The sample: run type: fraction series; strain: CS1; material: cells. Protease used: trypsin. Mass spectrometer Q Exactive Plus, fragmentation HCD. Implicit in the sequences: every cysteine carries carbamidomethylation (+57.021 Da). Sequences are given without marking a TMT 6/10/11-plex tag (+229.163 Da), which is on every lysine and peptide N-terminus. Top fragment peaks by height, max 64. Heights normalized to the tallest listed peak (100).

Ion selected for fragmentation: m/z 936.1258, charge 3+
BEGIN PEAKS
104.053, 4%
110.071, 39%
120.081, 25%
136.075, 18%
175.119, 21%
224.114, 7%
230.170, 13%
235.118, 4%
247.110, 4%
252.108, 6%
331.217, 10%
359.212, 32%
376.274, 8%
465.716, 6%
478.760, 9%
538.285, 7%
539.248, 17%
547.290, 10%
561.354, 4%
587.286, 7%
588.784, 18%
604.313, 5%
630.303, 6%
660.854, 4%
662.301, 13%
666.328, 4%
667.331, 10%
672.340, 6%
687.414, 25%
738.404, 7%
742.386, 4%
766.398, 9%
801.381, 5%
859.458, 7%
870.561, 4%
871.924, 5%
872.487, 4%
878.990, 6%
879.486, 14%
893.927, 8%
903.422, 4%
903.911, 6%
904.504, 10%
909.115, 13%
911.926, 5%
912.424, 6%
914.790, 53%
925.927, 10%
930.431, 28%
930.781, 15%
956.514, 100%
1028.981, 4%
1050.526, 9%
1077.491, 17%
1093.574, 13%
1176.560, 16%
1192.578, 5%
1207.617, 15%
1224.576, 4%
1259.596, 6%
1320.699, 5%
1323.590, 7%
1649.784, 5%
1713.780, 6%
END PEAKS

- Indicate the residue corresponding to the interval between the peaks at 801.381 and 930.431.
  A residue mass of 129.043, that of glutamate (E), matches the observed gap of 129.050.

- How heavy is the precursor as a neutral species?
  With 1.00728 as the proton mass, (m/z − 1.00728) × 3 = 2805.356 Da.

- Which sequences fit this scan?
  EPSEEEFVM(ox)YLNHPGDALNTIR (0.99)

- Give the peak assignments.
  956.514 y9, 914.790 precursor-CH4SO 3+, 110.071 immonium H, 359.212 b1, 930.431 b6, 687.414 y6, 120.081 immonium F, 175.119 y1, 136.075 immonium Y, 1077.491 b7, 1176.560 b8, 1207.617 y11, 230.170 whole tag, 1093.574 y10, 331.217 a1, 547.290 y10 2+, 925.927 b13 2+, 478.760 y9 2+, 538.285 y10-H2O 2+, 859.458 y8, 1323.590 b9, 224.114 internal NH-CO, 252.108 internal NH, 672.340 b4, 1259.596 b9-CH4SO, 1713.780 b12, 604.313 y11 2+, 1320.699 y12, 1192.578 y21-CH4SO 2+, 801.381 b5, 1649.784 b12-CH4SO, 247.110 internal VM(ox), 1224.576 y21 2+, 742.386 y13 2+, 104.053 immonium M, 660.854 y12 2+, 235.118 internal HP

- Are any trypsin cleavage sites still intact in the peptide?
  It has none.

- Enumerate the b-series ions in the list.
  b1, b4, b5, b6, b7, b8, b9, b12 and b13.

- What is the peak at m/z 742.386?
  The identity of the m/z 742.386 peak is y13 2+: the last 13 residues (YLNHPGDALNTIR), charge 2+.

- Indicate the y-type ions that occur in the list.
  y1, y6, y8, y9, y10, y11, y12, y13 and y21.